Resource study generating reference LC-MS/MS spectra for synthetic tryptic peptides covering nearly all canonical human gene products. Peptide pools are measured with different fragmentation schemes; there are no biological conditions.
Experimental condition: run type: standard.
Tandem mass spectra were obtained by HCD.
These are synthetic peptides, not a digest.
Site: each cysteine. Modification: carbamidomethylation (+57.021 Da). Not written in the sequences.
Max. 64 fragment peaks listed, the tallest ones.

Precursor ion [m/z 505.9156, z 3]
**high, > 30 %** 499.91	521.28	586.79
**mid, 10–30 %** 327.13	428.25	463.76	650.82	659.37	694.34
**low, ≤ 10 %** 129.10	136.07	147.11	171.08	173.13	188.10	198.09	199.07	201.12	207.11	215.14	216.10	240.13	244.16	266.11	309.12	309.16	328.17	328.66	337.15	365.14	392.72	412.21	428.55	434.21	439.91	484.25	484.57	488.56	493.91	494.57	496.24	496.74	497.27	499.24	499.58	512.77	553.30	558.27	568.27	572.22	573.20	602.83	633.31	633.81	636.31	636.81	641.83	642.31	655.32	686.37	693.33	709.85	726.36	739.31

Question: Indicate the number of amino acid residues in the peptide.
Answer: Length: 14 residues.

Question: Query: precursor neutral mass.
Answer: The expression (m/z − 1.00728) × 3 evaluates to 1514.725 Da.

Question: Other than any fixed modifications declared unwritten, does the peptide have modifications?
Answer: No.

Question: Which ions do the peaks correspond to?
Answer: y7 2+ = 392.72; y8 2+ = 428.25; y9 2+ = 463.76; y10 2+ = 521.28; y11 2+ = 586.79; y12 2+ = 650.82; y13 2+ = 694.34; b2 = 216.10; y10-NH3 2+ = 512.77; y12-NH3 2+ = 642.31; b2-H2O = 198.09; b2-NH3 = 199.07; b3-NH3 = 327.13; b5-H2O = 572.22; b5-NH3 = 573.20; a2 = 188.10; p-H2O 3+ = 499.91

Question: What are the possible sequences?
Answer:
1. QSQMDAASTRAPPR, probability 99%